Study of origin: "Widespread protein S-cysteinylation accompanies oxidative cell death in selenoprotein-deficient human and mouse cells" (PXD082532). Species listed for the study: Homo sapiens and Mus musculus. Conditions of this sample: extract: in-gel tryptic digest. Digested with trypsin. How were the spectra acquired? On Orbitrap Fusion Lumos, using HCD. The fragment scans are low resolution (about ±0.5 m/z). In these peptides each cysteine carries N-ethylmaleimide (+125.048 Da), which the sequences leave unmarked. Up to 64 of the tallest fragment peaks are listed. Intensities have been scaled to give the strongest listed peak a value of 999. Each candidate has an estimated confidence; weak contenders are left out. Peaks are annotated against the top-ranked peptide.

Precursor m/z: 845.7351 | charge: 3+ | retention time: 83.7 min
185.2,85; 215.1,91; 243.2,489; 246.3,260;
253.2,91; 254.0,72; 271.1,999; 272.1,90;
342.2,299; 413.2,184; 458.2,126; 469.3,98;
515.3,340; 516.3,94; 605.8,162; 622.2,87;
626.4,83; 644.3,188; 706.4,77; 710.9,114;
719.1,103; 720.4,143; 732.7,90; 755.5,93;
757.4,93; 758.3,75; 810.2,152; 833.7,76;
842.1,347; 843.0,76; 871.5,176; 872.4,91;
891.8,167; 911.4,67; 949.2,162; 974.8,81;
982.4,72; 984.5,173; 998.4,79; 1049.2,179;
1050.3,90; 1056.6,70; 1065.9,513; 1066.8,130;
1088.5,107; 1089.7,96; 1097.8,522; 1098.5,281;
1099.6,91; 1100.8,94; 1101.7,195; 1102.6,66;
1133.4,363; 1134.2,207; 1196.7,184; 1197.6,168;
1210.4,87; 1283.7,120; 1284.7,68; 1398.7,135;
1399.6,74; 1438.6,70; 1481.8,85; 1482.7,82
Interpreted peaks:
  243.2 a2
  246.3 y2
  253.2 b2-H2O
  271.1 b2
  342.2 b3
  458.2 y4
  515.3 y5
  516.3 y5 13C
  644.3 y6
  719.1 b13²⁺
  757.4 y7
  842.1 y15²⁺
  871.5 y8
  872.4 y8 13C
  891.8 y16²⁺
  949.2 y17²⁺
  984.5 y9
  1049.2 y19²⁺
  1097.8 y20²⁺
  1099.6 y10
  1133.4 y21²⁺
  1196.7 y11
  1283.7 y12
  1284.7 y12 13C
  1398.7 y13
  1399.6 y13 13C
Sequences that fit:
1) [Acetyl]-VEAPSLDVHM[Oxidation]DSPDINIEGPDVK	favoured
Observed mass: 2534.183 Da